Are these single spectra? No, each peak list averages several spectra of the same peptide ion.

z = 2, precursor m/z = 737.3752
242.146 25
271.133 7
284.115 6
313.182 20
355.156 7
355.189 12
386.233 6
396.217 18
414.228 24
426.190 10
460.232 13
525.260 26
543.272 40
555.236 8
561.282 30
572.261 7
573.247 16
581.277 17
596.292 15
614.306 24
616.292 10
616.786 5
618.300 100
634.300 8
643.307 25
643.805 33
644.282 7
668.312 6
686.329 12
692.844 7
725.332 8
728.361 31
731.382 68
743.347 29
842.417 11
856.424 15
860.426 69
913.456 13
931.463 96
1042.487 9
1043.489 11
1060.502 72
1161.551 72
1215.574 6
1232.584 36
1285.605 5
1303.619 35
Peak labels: 242.15 is b3, 313.18 is b4, 355.19 is y3-H2O, 386.23 is a5, 396.22 is b5-H2O, 414.23 is b5, 460.23 is y4, 525.26 is b6-H2O, 543.27 is b6, 561.28 is y5, 581.28 is y11^2+, 596.29 is b7-H2O, 614.31 is b7, 618.30 is y6, 643.31 is y13-H2O^2+, 643.81 is y13-NH3^2+, 692.84 is y14-H2O^2+, 725.33 is b8-H2O, 728.36 is precursor-H2O^2+, 731.38 is y7, 743.35 is b8, 842.42 is y8-H2O, 856.42 is b9, 860.43 is y8, 913.46 is b10, 931.46 is y9, 1042.49 is y10-H2O, 1043.49 is y10-H2O 13C, 1060.50 is y10, 1161.55 is y11, 1232.58 is y12, 1285.61 is y13-H2O, 1303.62 is y13
Putative IDs: {"AVAATEAEIGTSEPK": "99%"}
Modifications: none | Elemental formula: C62H104N16O25 | Calculated mass: 1472.7359 Da | Bonds covered: 10 of 14 | Order not fixed by the main ion series: A1-V2, S12-K15

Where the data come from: The sample was taken from Zea mays. Fragmentation used: CID.